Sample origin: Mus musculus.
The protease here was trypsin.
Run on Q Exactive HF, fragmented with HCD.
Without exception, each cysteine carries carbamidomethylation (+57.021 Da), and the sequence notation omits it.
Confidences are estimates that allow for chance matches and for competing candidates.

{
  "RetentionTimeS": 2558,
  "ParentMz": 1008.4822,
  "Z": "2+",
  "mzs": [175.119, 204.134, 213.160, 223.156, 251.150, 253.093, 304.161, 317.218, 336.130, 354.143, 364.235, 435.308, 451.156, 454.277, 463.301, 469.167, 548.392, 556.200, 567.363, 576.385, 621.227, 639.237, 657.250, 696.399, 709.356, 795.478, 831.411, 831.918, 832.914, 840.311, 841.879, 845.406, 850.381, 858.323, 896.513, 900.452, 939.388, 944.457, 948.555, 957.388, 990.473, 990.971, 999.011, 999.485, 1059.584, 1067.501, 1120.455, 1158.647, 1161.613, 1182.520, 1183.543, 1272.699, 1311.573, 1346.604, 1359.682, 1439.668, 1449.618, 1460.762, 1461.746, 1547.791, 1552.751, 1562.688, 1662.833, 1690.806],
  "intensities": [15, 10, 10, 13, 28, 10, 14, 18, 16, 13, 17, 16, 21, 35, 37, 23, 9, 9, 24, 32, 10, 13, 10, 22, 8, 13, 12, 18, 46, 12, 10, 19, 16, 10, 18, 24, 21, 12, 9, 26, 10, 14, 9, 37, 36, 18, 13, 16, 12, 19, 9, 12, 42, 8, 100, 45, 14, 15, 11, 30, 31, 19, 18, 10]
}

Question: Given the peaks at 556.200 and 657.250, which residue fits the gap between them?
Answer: The gap is 101.050, which matches threonine (T), residue mass 101.048.

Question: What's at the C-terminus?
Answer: Lysine, K.

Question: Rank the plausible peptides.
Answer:
1. ESHDSTSNVYTVELHIGK (probable)

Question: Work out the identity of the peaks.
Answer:
| m/z | ion |
|---|---|
| 204.134 | y2 |
| 223.156 | int(LH-CO) |
| 251.150 | int(LH) |
| 253.093 | int(HD) |
| 317.218 | y3 |
| 336.130 | b3-H2O |
| 354.143 | b3 |
| 364.235 | int(LHI) |
| 451.156 | b4-H2O |
| 454.277 | y4 |
| 469.167 | b4 |
| 556.200 | b5 |
| 567.363 | y5 |
| 639.237 | b6-H2O |
| 657.250 | b6 |
| 696.399 | y6 |
| 795.478 | y7 |
| 831.918 | y15^2 |
| 840.311 | b8-H2O |
| 841.879 | b15-NH3^2 |
| 850.381 | b15^2 |
| 858.323 | b8 |
| 896.513 | y8 |
| 900.452 | y16^2 |
| 939.388 | b9-H2O |
| 957.388 | b9 |
| 999.485 | parent-H2O^2 |
| 1059.584 | y9 |
| 1120.455 | b10 |
| 1158.647 | y10 |
| 1272.699 | y11 |
| 1449.618 | b13 |
| 1460.762 | y13 |
| 1547.791 | y14 |
| 1562.688 | b14 |
| 1662.833 | y15 |

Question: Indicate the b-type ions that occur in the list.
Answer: b3, b4, b5, b6, b8, b9, b10, b13, b14 and b15.

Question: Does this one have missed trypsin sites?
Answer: None.

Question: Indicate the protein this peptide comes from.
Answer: Myosin-binding protein C, fast-type (Mybpc2, Q5XKE0), residues 104 to 121.

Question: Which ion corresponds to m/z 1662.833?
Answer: The peak at m/z 1662.833 is y15: the last 15 residues (DSTSNVYTVELHIGK), charge 1+.